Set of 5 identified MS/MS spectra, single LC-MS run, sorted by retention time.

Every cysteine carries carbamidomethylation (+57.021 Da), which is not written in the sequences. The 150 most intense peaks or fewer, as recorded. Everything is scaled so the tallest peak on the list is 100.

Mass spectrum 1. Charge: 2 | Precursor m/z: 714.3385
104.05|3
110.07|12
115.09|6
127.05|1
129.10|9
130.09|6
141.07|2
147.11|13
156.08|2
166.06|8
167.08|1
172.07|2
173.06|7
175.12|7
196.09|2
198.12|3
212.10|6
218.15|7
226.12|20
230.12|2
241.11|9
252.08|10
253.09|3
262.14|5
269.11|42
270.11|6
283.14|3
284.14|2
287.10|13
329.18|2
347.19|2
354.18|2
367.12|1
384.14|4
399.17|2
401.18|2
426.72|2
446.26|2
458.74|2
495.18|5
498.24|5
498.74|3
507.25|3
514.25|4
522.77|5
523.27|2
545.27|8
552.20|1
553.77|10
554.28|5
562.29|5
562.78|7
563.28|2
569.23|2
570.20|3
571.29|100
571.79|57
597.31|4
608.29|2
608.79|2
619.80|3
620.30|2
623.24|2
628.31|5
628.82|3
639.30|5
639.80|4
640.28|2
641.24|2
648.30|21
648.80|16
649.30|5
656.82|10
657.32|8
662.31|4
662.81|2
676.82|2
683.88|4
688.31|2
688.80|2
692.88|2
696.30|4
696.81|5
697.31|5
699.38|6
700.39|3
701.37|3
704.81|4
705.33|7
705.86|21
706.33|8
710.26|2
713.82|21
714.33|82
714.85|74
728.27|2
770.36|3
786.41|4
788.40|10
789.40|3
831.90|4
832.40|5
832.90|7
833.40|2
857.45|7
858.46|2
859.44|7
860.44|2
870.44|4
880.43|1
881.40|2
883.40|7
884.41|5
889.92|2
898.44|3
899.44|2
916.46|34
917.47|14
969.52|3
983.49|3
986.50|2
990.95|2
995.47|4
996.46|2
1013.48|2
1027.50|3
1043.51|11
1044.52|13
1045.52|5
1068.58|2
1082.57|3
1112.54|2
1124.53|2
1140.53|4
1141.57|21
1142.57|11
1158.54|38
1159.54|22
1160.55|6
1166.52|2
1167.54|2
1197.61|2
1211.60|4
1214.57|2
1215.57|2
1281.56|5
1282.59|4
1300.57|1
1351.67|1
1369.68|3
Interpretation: N[+0.9840]GNPQGASRPWDK
How sure: 99%
Also possible: none close
Bonds covered: 11 of 12; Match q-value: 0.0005
Explained peaks: 571.29: y10++, 714.33: prec++, 571.79: y10++ M+1, 916.46: y8+, 1141.57: y10+, 226.12: internal-PQ, 917.47: y8+ M+1, 287.10: b3+, 147.11: y1+, 1044.52: y9+, 1142.57: y10+ M+1, 656.82: y12++, 788.40: y6+, 129.10: y1-H2O+, 545.27: y4+, 657.32: y12++ M+1, 173.06: b2+, 859.44: y7+, 562.78: y10-NH3++, 705.33: prec-H2O++, 883.40: b9+, 212.10: internal-NP, 130.09: y1-NH3+, 562.29: y10-H2O++, 262.14: y2+, 522.77: y9++, 1045.52: y9+ M+1, 884.41: b9+ M+1, 495.18: b5-NH3+, 628.31: y11++, 1281.56: b12+, 514.25: y9-NH3++, 597.31: internal-PQGASR, 789.40: y6+ M+1, 198.12: internal-PQ-CO, 628.82: y11++ M+1, 701.37: y5+, 283.14: internal-PQG, 619.80: y11-NH3++, 1027.50: y9-NH3+, 620.30: y11-NH3++ M+1, 860.44: y7+ M+1, 523.27: y9++ M+1, 1166.52: b11+, 563.28: y10-NH3++ M+1, 172.07: internal-GN, 354.18: internal-PQGA, 623.24: b7-NH3+, 1167.54: b11+ M+1, 399.17: internal-PWD, 458.74: y8++, 284.14: internal-PW, 569.23: b6+, 552.20: b6-NH3+, 367.12: b4-NH3+

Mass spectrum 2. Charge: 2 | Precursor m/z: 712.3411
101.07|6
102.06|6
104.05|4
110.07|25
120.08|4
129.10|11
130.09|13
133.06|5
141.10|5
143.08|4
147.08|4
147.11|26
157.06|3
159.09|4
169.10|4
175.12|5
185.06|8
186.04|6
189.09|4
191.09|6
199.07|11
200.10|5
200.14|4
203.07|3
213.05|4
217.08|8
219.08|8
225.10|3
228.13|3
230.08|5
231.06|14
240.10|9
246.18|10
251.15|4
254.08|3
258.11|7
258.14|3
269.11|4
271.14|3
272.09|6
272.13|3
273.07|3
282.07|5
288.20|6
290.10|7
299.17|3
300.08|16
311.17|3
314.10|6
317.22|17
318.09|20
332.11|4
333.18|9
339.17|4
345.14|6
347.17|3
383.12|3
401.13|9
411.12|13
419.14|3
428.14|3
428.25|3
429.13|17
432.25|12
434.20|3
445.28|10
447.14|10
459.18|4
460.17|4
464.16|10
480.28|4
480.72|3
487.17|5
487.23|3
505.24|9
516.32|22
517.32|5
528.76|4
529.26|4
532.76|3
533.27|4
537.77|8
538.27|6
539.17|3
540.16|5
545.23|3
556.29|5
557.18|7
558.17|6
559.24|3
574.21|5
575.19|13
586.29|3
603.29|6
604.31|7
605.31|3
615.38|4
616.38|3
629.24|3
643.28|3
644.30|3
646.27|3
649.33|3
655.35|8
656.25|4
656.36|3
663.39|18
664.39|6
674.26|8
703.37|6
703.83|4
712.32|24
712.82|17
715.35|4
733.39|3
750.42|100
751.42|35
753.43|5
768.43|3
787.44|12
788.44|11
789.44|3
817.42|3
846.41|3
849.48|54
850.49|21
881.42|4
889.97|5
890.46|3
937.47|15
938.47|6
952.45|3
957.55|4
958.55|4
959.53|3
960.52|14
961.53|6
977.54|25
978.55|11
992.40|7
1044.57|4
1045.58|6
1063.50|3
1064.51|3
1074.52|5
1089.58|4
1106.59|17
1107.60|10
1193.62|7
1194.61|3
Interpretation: DN[+0.9840]SEQVSFAQAVK
How sure: 95%
Also possible: none close
Bonds covered: 11 of 12; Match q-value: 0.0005
Explained peaks: 750.42: y7+, 849.48: y8+, 751.42: y7+ M+1, 147.11: y1+, 977.54: y9+, 516.32: y5+, 850.49: y8+ M+1, 318.09: b3+, 663.39: y6+, 1106.59: y10+, 317.22: y3+, 429.13: b4-H2O+, 300.08: b3-H2O+, 960.52: y9-NH3+, 231.06: b2+, 575.19: b5+, 130.09: y1-NH3+, 129.10: y1-H2O+, 199.07: internal-SE-H2O, 978.55: y9+ M+1, 445.28: y4+, 1107.60: y10+ M+1, 246.18: y2+, 447.14: b4+, 240.10: internal-EQ-H2O, 674.26: b6+, 217.08: internal-SE, 258.11: internal-EQ, 290.10: a3+, 1193.62: y11+, 557.18: b5-H2O+, 961.53: y9-NH3+ M+1, 102.06: imm(E), 664.39: y6+ M+1, 314.10: internal-N[+0.9840]SE-H2O, 558.17: b5-NH3+, 345.14: internal-SEQ, 101.07: imm(Q), 517.32: y5+ M+1, 200.10: internal-AQ, 332.11: internal-N[+0.9840]SE, 213.05: b2-H2O+, 460.17: internal-N[+0.9840]SEQ, 703.83: prec-NH3++, 189.09: internal-SE-CO, 656.25: b6-H2O+, 200.14: internal-QV-CO, 120.08: imm(F), 228.13: internal-QV, 1194.61: y11+ M+1, 646.27: a6+, 428.25: y4-NH3+, 434.20: internal-SFAQ, 733.39: y7-NH3+, 271.14: internal-AQA, 347.17: internal-FAQ, 959.53: y9-H2O+, 203.07: a2+, 299.17: internal-QAV, 419.14: a4+

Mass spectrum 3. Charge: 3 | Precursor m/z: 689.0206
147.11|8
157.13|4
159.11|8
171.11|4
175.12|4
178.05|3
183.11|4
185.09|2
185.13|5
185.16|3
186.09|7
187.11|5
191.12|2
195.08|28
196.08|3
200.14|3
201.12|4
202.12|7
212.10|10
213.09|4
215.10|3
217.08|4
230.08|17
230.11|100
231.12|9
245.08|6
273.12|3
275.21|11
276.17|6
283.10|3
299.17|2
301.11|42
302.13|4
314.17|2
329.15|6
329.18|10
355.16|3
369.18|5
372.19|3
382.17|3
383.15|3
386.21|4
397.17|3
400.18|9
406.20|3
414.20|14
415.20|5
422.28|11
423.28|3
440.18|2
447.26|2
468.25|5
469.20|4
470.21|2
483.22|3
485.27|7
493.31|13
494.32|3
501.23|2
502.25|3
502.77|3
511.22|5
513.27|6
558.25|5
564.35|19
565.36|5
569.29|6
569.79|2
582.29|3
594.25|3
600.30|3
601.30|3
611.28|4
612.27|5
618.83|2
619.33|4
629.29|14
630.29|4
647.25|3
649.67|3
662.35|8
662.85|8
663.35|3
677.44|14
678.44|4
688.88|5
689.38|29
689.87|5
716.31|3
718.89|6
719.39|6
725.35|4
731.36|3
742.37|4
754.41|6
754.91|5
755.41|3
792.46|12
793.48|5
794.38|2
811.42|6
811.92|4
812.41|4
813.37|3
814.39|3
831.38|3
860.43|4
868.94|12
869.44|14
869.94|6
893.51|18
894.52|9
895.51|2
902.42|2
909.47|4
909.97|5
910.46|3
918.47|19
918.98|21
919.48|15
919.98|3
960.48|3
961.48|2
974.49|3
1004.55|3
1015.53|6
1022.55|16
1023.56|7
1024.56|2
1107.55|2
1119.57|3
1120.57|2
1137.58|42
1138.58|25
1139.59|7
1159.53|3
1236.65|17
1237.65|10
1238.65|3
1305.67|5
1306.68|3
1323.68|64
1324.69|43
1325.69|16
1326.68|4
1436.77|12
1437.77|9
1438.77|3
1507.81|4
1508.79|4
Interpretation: TQVN[+0.9840]NAISVDETDIAAFKK
How sure: 90%
Also possible: TQVNN[+0.9840]AISVDETDIAAFKK 10%
Bonds covered: 16 of 18
Explained peaks for the first candidate: 230.11: b2+, 1323.68: y12+, 1324.69: y12+ M+1, 301.11: internal-N[+0.9840]NA, 1137.58: y10+, 1138.58: y10+ M+1, 918.98: y17++ M+1, 918.47: y17++, 564.35: y5+, 893.51: y8+, 1236.65: y11+, 230.08: internal-N[+0.9840]N, 1022.55: y9+, 1325.69: y12+ M+2, 919.48: y17++ M+2, 414.20: internal-N[+0.9840]NAI, 869.44: y16++ M+1, 629.29: b6+, 677.44: y6+, 493.31: y4+, 868.94: y16++, 1436.77: y13+, 792.46: y7+, 422.28: y3+, 275.21: y2+, 329.18: b3+, 1237.65: y11+ M+1, 212.10: b2-H2O+, 231.12: b2+ M+1, 894.52: y8+ M+1, 400.18: internal-VN[+0.9840]NA, 1437.77: y13+ M+1, 159.11: internal-SV-CO, 662.35: y12++, 147.11: y1+, 662.85: y12++ M+1, 1139.59: y10+ M+2, 1023.56: y9+ M+1, 202.12: a2+, 186.09: internal-NA, 329.15: internal-VN[+0.9840]N, 245.08: internal-DE, 869.94: y16++ M+2, 754.41: y14++, 276.17: internal-FK, 569.29: y10++, 719.39: y13++ M+1, 718.89: y13++, 187.11: internal-SV, 612.27: b6-NH3+, 558.25: b5+, 793.48: y7+ M+1, 1305.67: y12-H2O+, 754.91: y14++ M+1, 565.36: y5+ M+1, 909.97: y17-H2O++ M+1, 415.20: internal-N[+0.9840]NAI M+1, 185.13: internal-AI, 302.13: internal-SVD, 1507.81: y14+, 201.12: internal-IS, 157.13: internal-AI-CO, 909.47: y17-H2O++, 678.44: y6+ M+1, 386.21: internal-NAIS, 213.09: b2-NH3+, 217.08: internal-TD, 1326.68: y12+ M+3, 742.37: b7+, 860.43: y16-NH3++, 1508.79: y14+ M+1, 630.29: b6+ M+1, 725.35: b7-NH3+, 183.11: internal-IS-H2O, 611.28: b6-H2O+, 1119.57: y10-H2O+, 663.35: y12++ M+2, 1438.77: y13+ M+2, 215.10: internal-VN[+0.9840], 1004.55: y9-H2O+, 919.98: y17++ M+3, 494.32: y4+ M+1, 1306.68: y12-H2O+ M+1, 423.28: y3+ M+1, 502.77: y9-H2O++, 601.30: a6+, 910.46: y17-H2O++ M+2, 1238.65: y11+ M+2, 755.41: y14++ M+2, 299.17: internal-NAI, 569.79: y10++ M+1, 1120.57: y10-H2O+ M+1, 1024.56: y9+ M+2, 895.51: y8+ M+2, 447.26: y8++, 618.83: y11++

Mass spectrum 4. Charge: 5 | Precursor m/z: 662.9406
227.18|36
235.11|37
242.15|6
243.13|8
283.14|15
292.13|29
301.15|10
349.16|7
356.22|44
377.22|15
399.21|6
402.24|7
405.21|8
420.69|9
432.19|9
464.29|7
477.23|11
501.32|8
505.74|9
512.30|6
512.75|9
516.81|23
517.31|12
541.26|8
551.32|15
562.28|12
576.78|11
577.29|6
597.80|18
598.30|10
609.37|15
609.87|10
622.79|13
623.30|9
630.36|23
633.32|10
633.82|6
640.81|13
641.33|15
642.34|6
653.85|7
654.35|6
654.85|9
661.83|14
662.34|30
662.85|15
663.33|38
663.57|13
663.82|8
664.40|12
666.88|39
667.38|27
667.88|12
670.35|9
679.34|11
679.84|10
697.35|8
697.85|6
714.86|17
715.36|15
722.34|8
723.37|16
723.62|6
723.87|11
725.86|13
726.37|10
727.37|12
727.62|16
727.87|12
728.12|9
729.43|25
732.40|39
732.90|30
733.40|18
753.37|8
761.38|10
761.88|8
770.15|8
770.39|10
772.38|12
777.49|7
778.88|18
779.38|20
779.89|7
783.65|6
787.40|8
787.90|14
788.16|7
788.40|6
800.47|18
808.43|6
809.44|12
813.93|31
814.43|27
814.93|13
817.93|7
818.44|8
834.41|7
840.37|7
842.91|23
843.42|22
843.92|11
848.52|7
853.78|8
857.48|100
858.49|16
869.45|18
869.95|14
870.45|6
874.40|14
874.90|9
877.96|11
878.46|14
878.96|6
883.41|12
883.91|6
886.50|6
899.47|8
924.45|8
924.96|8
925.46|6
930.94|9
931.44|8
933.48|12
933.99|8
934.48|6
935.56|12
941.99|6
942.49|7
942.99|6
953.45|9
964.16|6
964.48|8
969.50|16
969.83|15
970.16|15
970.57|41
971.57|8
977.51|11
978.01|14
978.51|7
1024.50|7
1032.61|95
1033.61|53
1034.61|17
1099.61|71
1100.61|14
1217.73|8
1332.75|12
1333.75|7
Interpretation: YAGLPNHPEHQLAQQYMN[+0.9840]GKPSALLSFGIK
How sure: 99%
Also possible: none close
Bonds covered: 18 of 29; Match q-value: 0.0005
Explained peaks: 1032.61: y10+, 1033.61: y10+ M+1, 732.40: y14++, 666.88: y13++, 235.11: b2+, 227.18: internal-LL, 813.93: y15++, 732.90: y14++ M+1, 292.13: b3+, 667.38: y13++ M+1, 814.43: y15++ M+1, 842.91: b15++, 516.81: y10++, 843.42: b15++ M+1, 779.38: b14++ M+1, 869.45: y16-NH3++, 778.88: b14++, 733.40: y14++ M+2, 1034.61: y10+ M+2, 714.86: b13++, 969.50: y26+++, 551.32: y5+, 970.16: y26+++ M+2, 377.22: a4+, 715.36: b13++ M+1, 609.37: y12++, 969.83: y26+++ M+1, 869.95: y16-NH3++ M+1, 878.46: y16++ M+1, 978.01: y18++ M+1, 622.79: b11++, 814.93: y15++ M+2, 517.31: y10++ M+1, 667.88: y13++ M+2, 933.48: y17-NH3++, 562.28: b15+++, 935.56: y9+, 1332.75: y13+, 977.51: y18++, 877.96: y16++, 679.34: b12++, 843.92: b15++ M+2, 609.87: y12++ M+1, 301.15: internal-N[+0.9840]GK, 679.84: b12++ M+1, 432.19: internal-MN[+0.9840]GK, 623.30: b11++ M+1, 405.21: b4+, 1217.73: y12+, 933.99: y17-NH3++ M+1, 924.45: b16++, 753.37: b7+, 924.96: b16++ M+1, 942.49: y17++ M+1, 1333.75: y13+ M+1, 349.16: internal-PNH, 978.51: y18++ M+2, 777.49: y7+, 848.52: y8+, 779.89: b14++ M+2, 464.29: y4+, 934.48: y17-NH3++ M+2, 242.15: internal-QL, 942.99: y17++ M+2, 870.45: y16-NH3++ M+2, 878.96: y16++ M+2, 941.99: y17++, 925.46: b16++ M+2

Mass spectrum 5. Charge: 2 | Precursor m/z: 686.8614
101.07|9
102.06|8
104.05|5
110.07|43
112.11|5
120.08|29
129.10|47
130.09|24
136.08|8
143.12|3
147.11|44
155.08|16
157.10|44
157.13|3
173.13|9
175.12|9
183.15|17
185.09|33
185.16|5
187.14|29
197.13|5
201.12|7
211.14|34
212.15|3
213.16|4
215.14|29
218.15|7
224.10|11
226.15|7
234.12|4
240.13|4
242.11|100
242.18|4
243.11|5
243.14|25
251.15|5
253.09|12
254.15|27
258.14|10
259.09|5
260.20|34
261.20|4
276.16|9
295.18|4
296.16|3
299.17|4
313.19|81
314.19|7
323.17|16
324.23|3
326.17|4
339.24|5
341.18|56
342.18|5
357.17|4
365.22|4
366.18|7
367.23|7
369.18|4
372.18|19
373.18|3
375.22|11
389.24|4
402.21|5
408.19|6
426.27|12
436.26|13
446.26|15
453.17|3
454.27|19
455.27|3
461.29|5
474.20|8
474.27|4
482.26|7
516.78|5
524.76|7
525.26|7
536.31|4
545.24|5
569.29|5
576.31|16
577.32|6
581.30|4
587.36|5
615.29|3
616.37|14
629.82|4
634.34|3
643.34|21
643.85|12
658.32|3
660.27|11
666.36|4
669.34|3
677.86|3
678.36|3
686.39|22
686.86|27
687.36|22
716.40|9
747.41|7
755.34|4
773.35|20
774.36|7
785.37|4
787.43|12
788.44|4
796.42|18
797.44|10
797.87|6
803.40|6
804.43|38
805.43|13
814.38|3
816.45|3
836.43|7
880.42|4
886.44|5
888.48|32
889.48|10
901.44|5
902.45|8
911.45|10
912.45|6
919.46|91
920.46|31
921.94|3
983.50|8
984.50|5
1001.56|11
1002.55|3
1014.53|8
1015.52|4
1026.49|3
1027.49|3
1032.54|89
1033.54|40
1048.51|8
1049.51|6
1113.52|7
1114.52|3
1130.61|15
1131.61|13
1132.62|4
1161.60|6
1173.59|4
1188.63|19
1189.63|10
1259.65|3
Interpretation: SPGVLN[+0.9840]GMGLADLK
How sure: 99%
Also possible: none close
Bonds covered: 12 of 13; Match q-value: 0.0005
Explained peaks: 242.11: b3+, 919.46: y9+, 1032.54: y10+, 313.19: a4+, 341.18: b4+, 129.10: y1-H2O+, 157.10: a2+, 147.11: y1+, 1033.54: y10+ M+1, 804.43: y8+, 260.20: y2+, 185.09: b2+, 920.46: y9+ M+1, 686.86: prec++, 254.15: internal-PGV, 130.09: y1-NH3+, 687.36: prec++ M+1, 643.34: y13++, 454.27: b5+, 1188.63: y12+, 323.17: b4-H2O+, 155.08: internal-PG, 446.26: y4+, 616.37: y6+, 436.26: b5-H2O+, 805.43: y8+ M+1, 643.85: y13++ M+1, 426.27: a5+, 224.10: b3-H2O+, 375.22: y3+, 1189.63: y12+ M+1, 1014.53: y10-H2O+, 747.41: y7+, 314.19: a4+ M+1, 367.23: internal-PGVL, 482.26: internal-PGVLN[+0.9840], 1113.52: b12+, 185.16: internal-VL-CO, 569.29: b6+, 901.44: y9-H2O+, 516.78: y10++, 342.18: b4+ M+1, 104.05: imm(M), 213.16: internal-VL, 261.20: y2+ M+1, 1015.52: y10-NH3+, 242.18: y2-H2O+, 357.17: internal-GLAD, 1114.52: b12+ M+1, 455.27: b5+ M+1, 634.34: y13-H2O++, 678.36: prec-H2O++ M+1, 677.86: prec-H2O++

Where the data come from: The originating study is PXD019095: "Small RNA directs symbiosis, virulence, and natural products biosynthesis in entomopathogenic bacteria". Sample: Photorhabdus laumondii. Cell pellets lysed in deoxycholate buffer, reduced with TCEP, alkylated with chloroacetamide, trypsin digested, desalted on C18 spin columns; nanoLC C18 30 min gradient on Q Exactive Plus, label-free quantification. Protein digestion was performed with trypsin.